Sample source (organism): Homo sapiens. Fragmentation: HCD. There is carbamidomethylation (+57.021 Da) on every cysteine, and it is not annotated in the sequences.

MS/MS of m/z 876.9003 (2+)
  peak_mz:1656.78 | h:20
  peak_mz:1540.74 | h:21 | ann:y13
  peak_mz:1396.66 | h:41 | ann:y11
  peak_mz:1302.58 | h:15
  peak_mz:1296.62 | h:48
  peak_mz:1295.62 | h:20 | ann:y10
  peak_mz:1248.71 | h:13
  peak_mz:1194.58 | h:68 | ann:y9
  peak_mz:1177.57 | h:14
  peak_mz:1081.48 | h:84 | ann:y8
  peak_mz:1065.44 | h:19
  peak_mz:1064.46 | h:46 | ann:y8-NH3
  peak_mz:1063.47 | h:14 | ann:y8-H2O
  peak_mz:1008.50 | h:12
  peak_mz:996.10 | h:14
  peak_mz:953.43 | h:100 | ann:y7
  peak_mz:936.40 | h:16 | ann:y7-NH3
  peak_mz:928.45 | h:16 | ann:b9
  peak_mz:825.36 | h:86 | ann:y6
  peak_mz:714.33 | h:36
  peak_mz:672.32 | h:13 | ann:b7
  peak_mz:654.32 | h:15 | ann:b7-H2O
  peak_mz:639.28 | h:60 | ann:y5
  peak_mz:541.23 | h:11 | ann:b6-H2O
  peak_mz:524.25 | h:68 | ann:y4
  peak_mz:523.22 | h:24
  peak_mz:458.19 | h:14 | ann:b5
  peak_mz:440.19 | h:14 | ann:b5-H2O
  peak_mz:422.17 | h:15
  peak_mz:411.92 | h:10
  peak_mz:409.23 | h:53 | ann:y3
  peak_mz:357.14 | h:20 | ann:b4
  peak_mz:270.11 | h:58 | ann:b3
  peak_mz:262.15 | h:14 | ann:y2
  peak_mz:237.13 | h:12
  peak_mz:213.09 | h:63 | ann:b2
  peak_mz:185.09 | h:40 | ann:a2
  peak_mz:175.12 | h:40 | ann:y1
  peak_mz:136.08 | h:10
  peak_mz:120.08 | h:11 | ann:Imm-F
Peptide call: PDGSTTLQQWDDFSR
How sure: very high, 99%
Other candidates: none found
Monoisotopic mass: 1751.7751 Da
Share of listed intensity explained: 79%
Backbone bonds with an ion: 13 of 14
Protein's organism: Homo sapiens